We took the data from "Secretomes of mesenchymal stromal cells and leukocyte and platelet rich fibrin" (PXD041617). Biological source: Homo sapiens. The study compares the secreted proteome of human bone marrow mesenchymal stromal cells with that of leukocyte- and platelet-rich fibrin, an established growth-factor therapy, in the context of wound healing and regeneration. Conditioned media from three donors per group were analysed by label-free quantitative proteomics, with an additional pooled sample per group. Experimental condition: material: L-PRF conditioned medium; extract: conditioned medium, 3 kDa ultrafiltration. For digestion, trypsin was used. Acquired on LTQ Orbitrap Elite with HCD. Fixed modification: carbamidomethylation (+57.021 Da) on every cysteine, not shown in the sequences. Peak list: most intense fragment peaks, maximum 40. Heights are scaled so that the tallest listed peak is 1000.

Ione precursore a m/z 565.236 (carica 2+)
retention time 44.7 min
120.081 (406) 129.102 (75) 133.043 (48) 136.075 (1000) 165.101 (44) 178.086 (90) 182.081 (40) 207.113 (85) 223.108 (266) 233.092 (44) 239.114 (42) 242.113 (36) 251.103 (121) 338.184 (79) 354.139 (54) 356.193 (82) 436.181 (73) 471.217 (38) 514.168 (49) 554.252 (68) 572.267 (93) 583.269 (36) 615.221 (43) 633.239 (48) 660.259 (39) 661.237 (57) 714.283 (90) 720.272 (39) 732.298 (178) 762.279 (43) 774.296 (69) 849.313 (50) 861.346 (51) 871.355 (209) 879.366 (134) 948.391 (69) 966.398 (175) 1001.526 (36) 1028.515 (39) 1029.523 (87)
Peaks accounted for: {"y3": 356.19, "y4": 471.22, "y5": 572.27, "y6": 732.30, "y7": 879.37, "y8": 966.40, "b2": 251.10, "y3-H2O": 338.18, "y5-H2O": 554.25, "y6-H2O": 714.28, "y8-H2O": 948.39, "b2-H2O": 233.09, "a2": 223.11, "int(HT)": 239.11, "int(TDH)": 354.14, "int(CTDH)": 514.17, "immonium F": 120.08, "immonium C(cam)": 133.04, "immonium Y": 136.08}
Best hit: YSFCTDHTV
Certainty: high
Bonds covered: 6 of 8; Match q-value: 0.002; Protein: Fibronectin (FN1, P02751); Neutral mass: 1128.457 Da; Specificity: one end was not made by the enzyme